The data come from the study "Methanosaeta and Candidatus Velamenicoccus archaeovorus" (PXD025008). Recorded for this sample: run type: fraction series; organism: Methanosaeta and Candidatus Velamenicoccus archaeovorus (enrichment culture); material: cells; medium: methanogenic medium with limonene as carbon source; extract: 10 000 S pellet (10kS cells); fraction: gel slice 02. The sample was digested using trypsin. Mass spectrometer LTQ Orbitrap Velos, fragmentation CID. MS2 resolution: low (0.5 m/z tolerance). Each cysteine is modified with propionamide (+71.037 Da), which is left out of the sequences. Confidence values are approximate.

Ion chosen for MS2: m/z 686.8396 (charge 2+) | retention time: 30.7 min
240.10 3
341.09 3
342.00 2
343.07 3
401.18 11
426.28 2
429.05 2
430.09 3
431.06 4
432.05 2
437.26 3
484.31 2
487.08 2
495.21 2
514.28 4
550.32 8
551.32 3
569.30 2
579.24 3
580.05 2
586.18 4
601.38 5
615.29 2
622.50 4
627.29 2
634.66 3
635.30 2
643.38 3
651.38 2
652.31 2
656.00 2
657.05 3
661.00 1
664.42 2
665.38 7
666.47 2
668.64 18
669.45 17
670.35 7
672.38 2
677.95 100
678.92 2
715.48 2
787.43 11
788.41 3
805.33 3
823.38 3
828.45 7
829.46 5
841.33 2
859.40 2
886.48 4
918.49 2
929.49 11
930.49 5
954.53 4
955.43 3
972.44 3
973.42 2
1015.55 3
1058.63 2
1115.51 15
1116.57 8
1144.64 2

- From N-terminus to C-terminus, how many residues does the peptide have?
  Length: 11 residues.

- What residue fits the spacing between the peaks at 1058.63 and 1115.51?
  A residue mass of 57.02, that of glycine (G), matches the observed gap of 56.88.

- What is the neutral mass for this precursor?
  Result 1371.665 Da; calc: (m/z − 1.00728) × 2.

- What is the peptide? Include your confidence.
  EKGETYDIYVR
Assignment confidence: firm, 99%

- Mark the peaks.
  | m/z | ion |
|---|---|
| 677.95 | precursor-H2O++ |
| 1115.51 | y9 |
| 929.49 | y7 |
| 550.32 | y4 |
| 1116.57 | y9 13C |
| 665.38 | y5 |
| 828.45 | y6 |
| 930.49 | y7 13C |
| 829.46 | y6 13C |
| 622.50 | y10++ |
| 437.26 | y3 |
| 823.38 | b7 |
| 551.32 | y4 13C |
| 240.10 | b2-H2O |
| 805.33 | b7-H2O |
| 426.28 | b4-H2O |
| 1058.63 | y8 |
| 666.47 | y5 13C |

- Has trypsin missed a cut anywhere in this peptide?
  Cleavage did not occur after K2; the total is 1.